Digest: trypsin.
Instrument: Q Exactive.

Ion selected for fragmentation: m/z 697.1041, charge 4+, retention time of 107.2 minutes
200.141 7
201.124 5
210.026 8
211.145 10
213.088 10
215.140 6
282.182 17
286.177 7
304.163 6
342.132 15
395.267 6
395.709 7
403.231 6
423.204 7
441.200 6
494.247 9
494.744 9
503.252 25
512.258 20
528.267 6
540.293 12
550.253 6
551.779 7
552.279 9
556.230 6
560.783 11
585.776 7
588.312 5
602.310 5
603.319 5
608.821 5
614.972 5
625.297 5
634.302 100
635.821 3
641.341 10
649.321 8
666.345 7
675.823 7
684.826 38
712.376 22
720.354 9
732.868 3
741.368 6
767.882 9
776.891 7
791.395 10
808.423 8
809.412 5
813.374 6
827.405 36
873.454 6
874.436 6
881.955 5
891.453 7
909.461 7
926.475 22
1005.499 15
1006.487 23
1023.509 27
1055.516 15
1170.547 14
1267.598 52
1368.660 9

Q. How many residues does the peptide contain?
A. Its length is 26 residues.

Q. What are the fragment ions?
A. 200.141 is a2, 211.145 is PL internal, 213.088 is PD internal, 215.140 is LT internal, 282.182 is PLA internal, 286.177 is ALT internal, 304.163 is y2, 342.132 is PDE internal, 395.267 is PLAL internal, 395.709 is b8-H2O^2, 403.231 is y3, 423.204 is y11^3, 441.200 is PDEV internal, 503.252 is b10-H2O^2, 512.258 is b10^2, 528.267 is y9^2, 540.293 is y4, 550.253 is b5-NH3, 551.779 is b11-H2O^2, 552.279 is b11-H2O^2+i, 556.230 is PDEVD internal, 560.783 is b11^2, 585.776 is y10^2, 588.312 is y16^3, 625.297 is y11-H2O^2, 634.302 is y11^2, 641.341 is y5, 649.321 is b6-NH3, 666.345 is b6, 675.823 is y12-H2O^2, 684.826 is y12^2, 712.376 is y6, 720.354 is b7-NH3, 741.368 is y13^2, 767.882 is y14-H2O^2, 776.891 is y14^2, 791.395 is b8-NH3, 808.423 is b8, 827.405 is y7, 881.955 is y16^2, 891.453 is b9-H2O, 909.461 is b9, 926.475 is y8, 1005.499 is b10-H2O, 1006.487 is b10-NH3, 1023.509 is b10, 1055.516 is y9, 1170.547 is y10, 1267.598 is y11, 1368.660 is y12

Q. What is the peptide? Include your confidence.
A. QVAMHVAATNPLALTPDEVDATHVER [99%]

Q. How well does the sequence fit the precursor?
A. m/z calculated: 697.1039. Resulting error: +0.3 ppm.